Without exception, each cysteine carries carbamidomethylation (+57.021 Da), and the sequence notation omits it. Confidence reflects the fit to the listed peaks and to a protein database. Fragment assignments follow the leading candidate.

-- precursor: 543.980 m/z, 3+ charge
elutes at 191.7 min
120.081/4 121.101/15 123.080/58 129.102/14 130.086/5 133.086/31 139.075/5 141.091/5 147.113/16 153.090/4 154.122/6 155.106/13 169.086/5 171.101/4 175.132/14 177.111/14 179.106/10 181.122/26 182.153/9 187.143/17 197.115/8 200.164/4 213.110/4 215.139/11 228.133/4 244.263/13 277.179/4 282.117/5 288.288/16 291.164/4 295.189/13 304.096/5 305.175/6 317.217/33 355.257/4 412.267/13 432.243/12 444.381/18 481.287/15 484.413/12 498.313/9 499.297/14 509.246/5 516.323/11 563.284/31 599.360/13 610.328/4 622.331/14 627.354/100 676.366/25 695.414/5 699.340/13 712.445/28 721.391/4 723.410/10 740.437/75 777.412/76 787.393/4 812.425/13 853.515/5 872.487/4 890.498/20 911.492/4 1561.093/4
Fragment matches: 129.10 [y1-H2O], 130.09 [y1-NH3], 147.11 [y1], 187.14 [internal LT-CO], 215.14 [internal LT], 295.19 [b2-H2O], 304.10 [internal MDG], 305.18 [b5-H2O++], 317.22 [y3], 412.27 [b3], 432.24 [y4], 481.29 [b4-H2O], 499.30 [b4], 563.28 [y5], 599.36 [a5], 610.33 [b5-NH3], 627.35 [b5], 676.37 [y6], 712.45 [a6], 723.41 [b6-NH3], 740.44 [b6], 777.41 [y7], 853.52 [b7], 872.49 [y8-H2O], 890.50 [y8]
Peptide call: (carb)-RIVSQLLTLMDGLK - high, 99%
Modified residues: carbamylation on the N-terminus; Molecular formula: C71H128N20O21S; Cleavages seen: 10 of 13; Order not shown by the fragments: R1-V3, G12-L13

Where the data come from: The sample material stems from Homo sapiens. The peptides result from digestion with trypsin. MS/MS fragmentation: HCD.